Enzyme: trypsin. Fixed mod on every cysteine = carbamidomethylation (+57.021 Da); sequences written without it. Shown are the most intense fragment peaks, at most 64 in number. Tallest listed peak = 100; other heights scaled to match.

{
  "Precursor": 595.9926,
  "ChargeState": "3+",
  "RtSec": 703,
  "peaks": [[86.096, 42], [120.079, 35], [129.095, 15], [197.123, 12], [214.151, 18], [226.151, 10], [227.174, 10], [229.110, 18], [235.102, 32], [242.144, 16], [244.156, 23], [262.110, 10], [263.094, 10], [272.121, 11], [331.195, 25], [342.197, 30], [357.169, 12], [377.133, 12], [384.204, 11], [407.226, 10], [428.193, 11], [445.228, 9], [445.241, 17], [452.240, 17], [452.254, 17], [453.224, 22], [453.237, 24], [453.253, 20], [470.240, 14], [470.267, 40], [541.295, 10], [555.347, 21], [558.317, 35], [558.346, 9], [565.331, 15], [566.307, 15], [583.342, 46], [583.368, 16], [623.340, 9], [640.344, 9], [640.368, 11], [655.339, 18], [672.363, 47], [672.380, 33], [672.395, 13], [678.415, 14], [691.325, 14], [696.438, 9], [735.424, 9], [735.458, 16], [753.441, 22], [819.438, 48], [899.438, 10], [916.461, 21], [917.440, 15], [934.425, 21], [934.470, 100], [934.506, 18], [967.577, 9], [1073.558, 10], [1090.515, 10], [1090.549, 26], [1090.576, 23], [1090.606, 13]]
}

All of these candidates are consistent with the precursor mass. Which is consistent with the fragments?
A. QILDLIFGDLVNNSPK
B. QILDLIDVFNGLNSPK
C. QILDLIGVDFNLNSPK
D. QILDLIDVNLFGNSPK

Choice C, QILDLIGVDFNLNSPK.

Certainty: near certain, 99%
Peak annotations: 934.470 is y8, 819.438 is y7, 672.363 is y6, 583.342 is b5, 86.096 is imm. L/I, 470.267 is b4, 558.317 is y5, 120.079 is imm. F, 342.197 is int. ILD, 1090.549 is y10, 331.195 is y3, 453.237 is b4-NH3, 244.156 is y2, 753.441 is b7, 916.461 is y8-H2O, 555.347 is a5, 214.151 is a2, 655.339 is y6-NH3, 445.241 is y4, 452.254 is b4-H2O, 242.144 is b2, 917.440 is y8-NH3, 565.331 is b5-H2O, 566.307 is b5-NH3, 678.415 is b6-H2O, 272.121 is int. GVD, 541.295 is y5-NH3, 1073.558 is y10-NH3, 227.174 is int. IL, 226.151 is y2-H2O, 696.438 is b6, 735.424 is b7-H2O, 967.577 is b9